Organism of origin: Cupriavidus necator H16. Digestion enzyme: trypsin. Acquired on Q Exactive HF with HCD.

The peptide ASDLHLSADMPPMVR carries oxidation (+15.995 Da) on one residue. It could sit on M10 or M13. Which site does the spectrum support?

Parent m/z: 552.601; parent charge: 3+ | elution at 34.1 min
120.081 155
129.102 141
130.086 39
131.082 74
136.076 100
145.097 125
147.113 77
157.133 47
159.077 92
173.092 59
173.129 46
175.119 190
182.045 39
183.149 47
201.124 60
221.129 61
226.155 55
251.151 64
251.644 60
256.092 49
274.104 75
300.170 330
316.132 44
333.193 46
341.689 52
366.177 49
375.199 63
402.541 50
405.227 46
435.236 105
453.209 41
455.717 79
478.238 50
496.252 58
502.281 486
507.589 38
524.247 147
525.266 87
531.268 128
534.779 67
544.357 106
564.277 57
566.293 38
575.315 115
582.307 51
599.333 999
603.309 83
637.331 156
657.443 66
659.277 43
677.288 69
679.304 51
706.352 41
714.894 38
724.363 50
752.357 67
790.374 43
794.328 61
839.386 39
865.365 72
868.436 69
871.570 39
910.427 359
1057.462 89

M10 is the site: ASDLHLSADM(ox)PPMVR. The fragment evidence, y(5)²⁺ at 300.170, y(4) at 502.281 and y(5) at 599.333, agrees with M10 but not with M13.

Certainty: high
Assignments:
| m/z | ion |
|---|---|
| 175.12 | y(1) +R |
| 405.23 | y(3) +MV |
| 502.28 | y(4) +P |
| 251.64 | y(4)²⁺ |
| 599.33 | y(5) +P |
| 300.17 | y(5)²⁺ |
| 159.08 | b(2) +AS |
| 274.10 | b(3) +D |
| 524.25 | b(5) +LH |
| 637.33 | b(6) +L |
| 724.36 | b(7) +S |
| 910.43 | b(9) +AD |
| 455.72 | b(9)²⁺ |
| 1057.46 | b(10) +M(ox) |
| 582.31 | y(5)-NH3 |
| 868.44 | y(8)-CH4SO |
| 256.09 | b(3)-H2O |
| 706.35 | b(7)-H2O |
| 131.08 | a(2) |
| 496.25 | a(5) |
| 531.27 | parent-CH4SO³⁺ |
| 173.13 | LS-CO internal |
| 201.12 | LS internal |
| 251.15 | LH internal |
| 366.18 | DLH internal |
| 453.21 | SDLH internal |